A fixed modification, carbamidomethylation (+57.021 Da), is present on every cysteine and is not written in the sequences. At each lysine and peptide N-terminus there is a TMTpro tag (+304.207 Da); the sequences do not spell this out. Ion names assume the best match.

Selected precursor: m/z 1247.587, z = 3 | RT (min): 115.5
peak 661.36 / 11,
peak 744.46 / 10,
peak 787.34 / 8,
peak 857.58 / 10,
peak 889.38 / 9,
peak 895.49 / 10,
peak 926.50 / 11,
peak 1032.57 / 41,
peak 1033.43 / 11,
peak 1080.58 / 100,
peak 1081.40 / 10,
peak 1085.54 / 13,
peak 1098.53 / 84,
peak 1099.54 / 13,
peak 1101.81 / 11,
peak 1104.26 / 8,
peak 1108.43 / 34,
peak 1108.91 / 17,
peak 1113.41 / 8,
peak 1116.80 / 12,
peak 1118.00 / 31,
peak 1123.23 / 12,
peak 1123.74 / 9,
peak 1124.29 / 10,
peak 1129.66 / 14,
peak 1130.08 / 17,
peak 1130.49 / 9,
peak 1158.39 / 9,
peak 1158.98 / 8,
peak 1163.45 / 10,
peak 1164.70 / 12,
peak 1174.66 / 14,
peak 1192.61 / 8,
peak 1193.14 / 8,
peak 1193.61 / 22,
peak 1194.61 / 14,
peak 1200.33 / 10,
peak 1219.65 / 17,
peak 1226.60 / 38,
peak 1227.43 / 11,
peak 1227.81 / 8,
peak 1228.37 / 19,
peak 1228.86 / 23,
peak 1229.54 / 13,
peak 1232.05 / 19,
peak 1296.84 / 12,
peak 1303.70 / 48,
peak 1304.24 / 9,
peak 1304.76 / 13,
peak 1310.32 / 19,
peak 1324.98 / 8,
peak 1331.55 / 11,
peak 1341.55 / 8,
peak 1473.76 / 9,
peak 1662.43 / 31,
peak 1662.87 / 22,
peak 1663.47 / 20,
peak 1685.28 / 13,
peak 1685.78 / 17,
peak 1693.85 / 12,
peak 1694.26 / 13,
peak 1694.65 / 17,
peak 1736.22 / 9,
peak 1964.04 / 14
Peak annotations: 661.36 y5; 895.49 y7; 1032.57 y8; 1219.65 y20^2; 1341.55 y22^2; 744.46 b5; 857.58 b6; 1174.66 b9; 1303.70 b10; 1964.04 b16; 1192.61 b19^2; 1662.43 b27^2; 1226.60 y10-H2O; 1033.43 y8+i; 1227.43 y10-H2O+i
Sequence: SPGVVISDDEPGYDLDLFCIPN(deam)HYAEDLER - 85%
Bond coverage: 11 of 29
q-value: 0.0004
Source protein: Hypoxanthine phosphoribosyltransferase (HPRT1, H9EQK3)
Residues: 5-34
Taxon: Macaca mulatta
Neutral mass: 3739.739 Da

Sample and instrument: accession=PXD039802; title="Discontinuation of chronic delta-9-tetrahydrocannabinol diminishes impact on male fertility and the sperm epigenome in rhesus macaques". The material is from Macaca mulatta. The peptides result from digestion with trypsin. Instrument | Orbitrap Fusion. Expect fragment mass errors of up to 0.5 m/z.